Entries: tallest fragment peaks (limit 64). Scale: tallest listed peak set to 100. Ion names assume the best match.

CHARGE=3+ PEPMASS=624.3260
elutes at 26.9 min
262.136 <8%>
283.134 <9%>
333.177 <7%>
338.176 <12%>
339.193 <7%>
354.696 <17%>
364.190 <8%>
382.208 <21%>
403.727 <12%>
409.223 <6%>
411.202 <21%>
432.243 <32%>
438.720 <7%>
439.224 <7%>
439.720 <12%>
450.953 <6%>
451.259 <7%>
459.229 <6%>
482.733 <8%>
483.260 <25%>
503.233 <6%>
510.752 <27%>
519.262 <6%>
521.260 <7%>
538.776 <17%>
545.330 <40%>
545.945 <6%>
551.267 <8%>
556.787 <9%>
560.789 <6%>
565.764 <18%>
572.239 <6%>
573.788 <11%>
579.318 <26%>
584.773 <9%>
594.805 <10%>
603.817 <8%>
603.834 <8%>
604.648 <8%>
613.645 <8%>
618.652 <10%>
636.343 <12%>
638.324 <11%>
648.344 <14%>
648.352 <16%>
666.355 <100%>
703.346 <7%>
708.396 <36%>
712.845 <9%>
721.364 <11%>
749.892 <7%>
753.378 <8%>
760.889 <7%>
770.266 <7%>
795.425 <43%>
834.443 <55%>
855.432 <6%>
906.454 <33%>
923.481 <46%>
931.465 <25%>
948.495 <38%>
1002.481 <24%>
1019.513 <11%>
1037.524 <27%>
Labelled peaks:
262.136  y2
333.177  y3
432.243  y4
545.330  y5
708.396  y6
354.696  y6^2+
795.425  y7
923.481  y8
1037.524  y9
519.262  y9^2+
338.176  b3
451.259  b4
579.318  b6
666.355  b7
382.208  b8^2+
834.443  b9
948.495  b10
538.776  b11^2+
906.454  y8-17
1019.513  y9-18
510.752  y9-17^2+
594.805  y11-17^2+
638.324  y12-17^2+
648.344  b7-18
931.465  b10-17
573.788  b12-17^2+
760.889  b15-18^2+
618.652  parent-17^3+
Proposed sequence: TVHIGASPANQSYLVADK
Confidence: almost certain
Chemical formula: C82H131N23O27
Monoisotopic mass: 1869.9585 Da
Precursor error: -1.2 ppm
Matched intensity: 67%
Cleavages seen: 13 of 17
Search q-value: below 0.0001
Species: Caulobacter vibrioides
Neutral mass: 1869.956 Da
Residues whose order the peaks leave open: T1-H3, G5-A6, D17-K18

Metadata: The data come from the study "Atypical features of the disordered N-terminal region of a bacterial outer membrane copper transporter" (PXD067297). Source organism: Caulobacter vibrioides NA1000. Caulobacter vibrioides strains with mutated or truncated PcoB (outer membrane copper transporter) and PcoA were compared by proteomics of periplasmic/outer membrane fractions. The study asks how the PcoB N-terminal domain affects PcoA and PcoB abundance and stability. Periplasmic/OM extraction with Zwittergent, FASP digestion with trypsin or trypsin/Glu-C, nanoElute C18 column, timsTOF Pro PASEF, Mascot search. The sample: strain: NA1000; medium: PYE. The protease here was trypsin. Which instrument? timsTOF Pro.